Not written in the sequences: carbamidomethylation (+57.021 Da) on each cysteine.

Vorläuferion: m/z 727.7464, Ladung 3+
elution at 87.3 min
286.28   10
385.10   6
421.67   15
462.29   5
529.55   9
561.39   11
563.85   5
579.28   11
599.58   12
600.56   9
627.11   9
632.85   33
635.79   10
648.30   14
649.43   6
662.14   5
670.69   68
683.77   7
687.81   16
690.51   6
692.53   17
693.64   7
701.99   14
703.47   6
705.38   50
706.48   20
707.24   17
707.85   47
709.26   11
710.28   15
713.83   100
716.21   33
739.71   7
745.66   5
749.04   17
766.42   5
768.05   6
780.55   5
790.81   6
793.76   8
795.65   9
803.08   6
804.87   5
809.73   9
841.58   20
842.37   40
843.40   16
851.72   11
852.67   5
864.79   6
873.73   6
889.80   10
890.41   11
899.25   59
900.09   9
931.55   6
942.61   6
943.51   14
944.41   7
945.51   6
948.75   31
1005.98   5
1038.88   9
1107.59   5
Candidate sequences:
#1 (+43.01)-ELVDGKLILTLTHGSVVSTR (confidence 85%)
Molecular formula: C95H165N27O31
Precursor mass error: +0.4 ppm
Intensity explained: 51%
Cleavages seen: 13 of 19
Protein: Fatty acid-binding protein, heart (Fabp3, P11404)
Observed mass: 2180.217 Da
Order not fixed by the main ion series: E1-L2, G5-K6, T10-L11, V17-R20
Marked peaks: b2 (286.28), b3 (385.10), y8^2 (421.67), y4 (462.29), y5 (561.39), y11^2 (579.28), y18^3 (632.85), y12^2 (635.79), y6 (648.30), y6+i (649.43), b12^2 or y19^3 (670.69), y13^2 (692.53), y7 (705.38), y7+i (706.48), y14^2 (749.04), b7-18 (780.55), y16^2 (841.58), y8 (842.37), y8+i (843.40), b16-18^2 (851.72), y17^2 (899.25), y9 (943.51), y9+i (944.41), y18^2 (948.75), b10-18 (1107.59)

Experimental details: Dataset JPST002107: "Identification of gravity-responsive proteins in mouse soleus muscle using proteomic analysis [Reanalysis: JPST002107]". The sample derives from Mus musculus. The digestion used trypsin. MS instrument: LTQ Orbitrap Elite | fragmentation: CID. The fragment scans are low resolution (about ±0.5 m/z).